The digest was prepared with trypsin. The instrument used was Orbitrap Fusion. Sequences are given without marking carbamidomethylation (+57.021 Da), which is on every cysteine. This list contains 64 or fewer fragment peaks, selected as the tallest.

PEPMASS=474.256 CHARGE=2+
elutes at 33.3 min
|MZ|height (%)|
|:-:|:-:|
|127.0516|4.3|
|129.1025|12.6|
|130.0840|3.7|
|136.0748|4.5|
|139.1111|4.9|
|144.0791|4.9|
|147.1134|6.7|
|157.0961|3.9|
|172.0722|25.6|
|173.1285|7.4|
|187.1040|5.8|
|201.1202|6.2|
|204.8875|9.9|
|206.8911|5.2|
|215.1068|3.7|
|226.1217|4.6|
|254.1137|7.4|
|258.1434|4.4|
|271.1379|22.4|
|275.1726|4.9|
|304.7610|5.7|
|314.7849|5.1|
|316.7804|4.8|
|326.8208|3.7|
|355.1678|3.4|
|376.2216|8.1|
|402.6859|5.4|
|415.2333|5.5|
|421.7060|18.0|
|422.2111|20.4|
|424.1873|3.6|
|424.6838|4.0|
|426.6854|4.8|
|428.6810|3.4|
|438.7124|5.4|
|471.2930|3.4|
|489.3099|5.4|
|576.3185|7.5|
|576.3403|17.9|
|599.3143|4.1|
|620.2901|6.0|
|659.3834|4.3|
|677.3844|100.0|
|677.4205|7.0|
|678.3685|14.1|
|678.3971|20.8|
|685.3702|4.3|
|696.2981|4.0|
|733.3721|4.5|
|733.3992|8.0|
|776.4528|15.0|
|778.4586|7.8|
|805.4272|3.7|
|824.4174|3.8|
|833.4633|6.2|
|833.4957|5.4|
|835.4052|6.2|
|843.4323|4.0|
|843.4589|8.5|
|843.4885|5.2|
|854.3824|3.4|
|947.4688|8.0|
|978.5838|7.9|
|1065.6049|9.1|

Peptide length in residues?
9 amino acid residues.

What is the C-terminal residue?
Lysine, symbol K.

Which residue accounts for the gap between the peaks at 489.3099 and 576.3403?
Peak-to-peak difference 87.0304; matches serine (S), residue mass 87.0320.

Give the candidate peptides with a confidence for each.
  NGVTSLTQK | 99%

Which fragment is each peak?
ion	m/z
y1-H2O	129.1025
y1-NH3	130.0840
a2	144.0791
y1	147.1134
int GV	157.0961
b2	172.0722
b3-NH3	254.1137
y2-NH3	258.1434
b3	271.1379
y2	275.1726
b4-NH3	355.1678
y3	376.2216
y4-H2O	471.2930
y4	489.3099
y5	576.3403
y6-H2O	659.3834
y6	677.3844
y7	776.4528
y8	833.4633